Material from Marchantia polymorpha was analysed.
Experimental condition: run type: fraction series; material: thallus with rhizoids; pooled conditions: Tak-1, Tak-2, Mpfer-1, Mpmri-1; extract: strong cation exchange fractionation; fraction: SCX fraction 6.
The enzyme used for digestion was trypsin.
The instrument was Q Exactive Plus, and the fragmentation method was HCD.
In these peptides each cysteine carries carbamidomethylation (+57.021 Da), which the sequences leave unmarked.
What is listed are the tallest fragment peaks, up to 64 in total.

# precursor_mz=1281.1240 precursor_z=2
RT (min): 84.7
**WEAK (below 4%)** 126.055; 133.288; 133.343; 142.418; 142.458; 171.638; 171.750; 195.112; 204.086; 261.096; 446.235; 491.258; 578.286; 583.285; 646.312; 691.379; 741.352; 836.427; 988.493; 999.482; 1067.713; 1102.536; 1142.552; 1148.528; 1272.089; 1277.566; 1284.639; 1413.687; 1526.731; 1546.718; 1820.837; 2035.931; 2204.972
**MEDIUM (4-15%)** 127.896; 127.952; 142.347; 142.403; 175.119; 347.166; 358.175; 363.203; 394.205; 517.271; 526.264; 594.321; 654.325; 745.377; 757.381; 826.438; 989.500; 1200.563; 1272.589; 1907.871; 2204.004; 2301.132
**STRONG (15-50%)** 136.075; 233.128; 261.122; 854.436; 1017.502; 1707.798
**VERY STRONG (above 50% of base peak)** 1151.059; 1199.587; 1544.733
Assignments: 1151.059 y23^2 | 1199.587 y24^2 | 1544.733 y15 | 233.128 a2 | 261.122 b2 | 1017.502 b10 | 136.075 imm Y | 854.436 b9 | 1707.798 y16 | 175.119 y1 | 2301.132 y23 | 517.271 y5 | 358.175 b3 | 654.325 b7 | 363.203 int PPPA | 989.500 a10 | 745.377 y7 | 347.166 y3 | 526.264 b5 | 826.438 y8-18 | 394.205 int PPAGA | 1272.589 p-17^2 | 1148.528 y11 | 491.258 int PPPAGA | 646.312 y6 | 1277.566 y12 | 446.235 y4 | 836.427 b9-18 | 988.493 y10 | 583.285 b6 | 1142.552 y23-17^2 | 741.352 b8 | 1413.687 b14 | 195.112 int PP | 999.482 b10-18 | 1102.536 y22^2 | 1526.731 y15-18
ID: YPPPAGASLYPGLECSGVVEAVGDR
Confidence in the match: very high
Alternative assignments: -
Formula: C113H173N29O37S; Precursor error: +2.6 ppm